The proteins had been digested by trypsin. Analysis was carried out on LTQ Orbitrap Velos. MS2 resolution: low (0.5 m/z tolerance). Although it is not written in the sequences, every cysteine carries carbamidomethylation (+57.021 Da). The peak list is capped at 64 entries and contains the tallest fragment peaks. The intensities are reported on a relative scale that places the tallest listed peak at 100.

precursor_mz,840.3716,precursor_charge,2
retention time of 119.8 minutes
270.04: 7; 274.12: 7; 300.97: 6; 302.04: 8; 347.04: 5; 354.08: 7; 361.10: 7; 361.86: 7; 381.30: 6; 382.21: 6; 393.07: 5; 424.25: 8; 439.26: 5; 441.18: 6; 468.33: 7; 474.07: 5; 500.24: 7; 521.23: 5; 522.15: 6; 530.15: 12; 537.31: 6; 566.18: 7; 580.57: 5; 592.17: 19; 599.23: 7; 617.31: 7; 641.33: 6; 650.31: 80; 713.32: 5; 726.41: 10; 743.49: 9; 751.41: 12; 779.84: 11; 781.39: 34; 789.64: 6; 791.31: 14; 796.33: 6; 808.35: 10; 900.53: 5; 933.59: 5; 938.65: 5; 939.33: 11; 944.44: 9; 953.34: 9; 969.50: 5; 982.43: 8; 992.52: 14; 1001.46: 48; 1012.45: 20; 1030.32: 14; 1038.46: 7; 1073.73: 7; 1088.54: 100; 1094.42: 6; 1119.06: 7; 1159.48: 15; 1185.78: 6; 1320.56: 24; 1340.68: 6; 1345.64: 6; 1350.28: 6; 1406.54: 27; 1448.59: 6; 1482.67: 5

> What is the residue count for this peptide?
Its length is 15 residues.

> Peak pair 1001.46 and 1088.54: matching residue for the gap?
Observed difference: 87.08. Matching residue: serine (S). Residue mass: 87.03.

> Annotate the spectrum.
381.30: y3; 650.31: y6; 781.39: y7; 944.44: y8; 1001.46: y9; 1088.54: y10; 1159.48: y11; 1406.54: y13; 274.12: b2; 361.10: b3; 521.23: b4; 592.17: b5; 1030.32: b9; 751.41: y14-H2O^2+; 1012.45: b9-H2O

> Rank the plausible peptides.
CLSCASGYMPTASFK
Match confidence: secure, 99%
Other possibilities: none close

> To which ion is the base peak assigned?
That peak, m/z 1088.54, is y10: the last 10 residues (SGYMPTASFK), charge 1+.

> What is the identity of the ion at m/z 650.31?
m/z 650.31 is labelled y6, which refers to the last 6 residues (PTASFK), charge 1+.

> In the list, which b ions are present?
b2, b3, b4, b5 and b9.

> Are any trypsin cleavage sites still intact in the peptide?
Zero missed sites.